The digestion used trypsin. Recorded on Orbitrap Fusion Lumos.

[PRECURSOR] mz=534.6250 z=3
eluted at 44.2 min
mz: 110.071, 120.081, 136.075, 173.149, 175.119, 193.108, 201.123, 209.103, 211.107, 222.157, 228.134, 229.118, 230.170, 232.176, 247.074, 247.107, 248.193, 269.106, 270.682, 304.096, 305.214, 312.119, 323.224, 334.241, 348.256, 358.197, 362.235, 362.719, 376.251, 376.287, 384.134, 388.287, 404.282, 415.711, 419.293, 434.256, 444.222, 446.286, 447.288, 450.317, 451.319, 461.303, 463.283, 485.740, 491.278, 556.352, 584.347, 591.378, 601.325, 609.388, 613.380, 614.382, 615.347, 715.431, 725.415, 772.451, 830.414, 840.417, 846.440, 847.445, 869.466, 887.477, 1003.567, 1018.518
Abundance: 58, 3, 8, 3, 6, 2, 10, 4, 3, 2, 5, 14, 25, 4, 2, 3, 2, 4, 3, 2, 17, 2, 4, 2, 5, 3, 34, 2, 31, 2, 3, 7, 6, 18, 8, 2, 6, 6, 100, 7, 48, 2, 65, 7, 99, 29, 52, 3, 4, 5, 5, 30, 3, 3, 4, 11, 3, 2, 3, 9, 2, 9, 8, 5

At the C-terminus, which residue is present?
K = lysine.

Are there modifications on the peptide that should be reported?
Yes, record a TMTpro tag on the N-terminus and a TMTpro tag on K9.

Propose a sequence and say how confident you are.
[TMTpro]-AAHMDGTYK[TMTpro]
How sure: 99%

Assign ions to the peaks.
110.071 H immonium
136.075 Y immonium
209.103 internal AH
247.074 internal MD
269.106 internal HM
304.096 internal MDG
305.214 intact tag
348.256 a1
358.197 b4^2+
376.251 b1
384.134 internal HMD
415.711 b5^2+
419.293 a2
444.222 b6^2+
447.288 b2
451.319 y1
485.740 b7-18^2+
556.352 a3
584.347 b3
614.382 y2
715.431 y3
772.451 y4
830.414 b5
869.466 y5-18
887.477 y5
1018.518 y6

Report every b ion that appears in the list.
b1, b2, b3, b4, b5 and b6.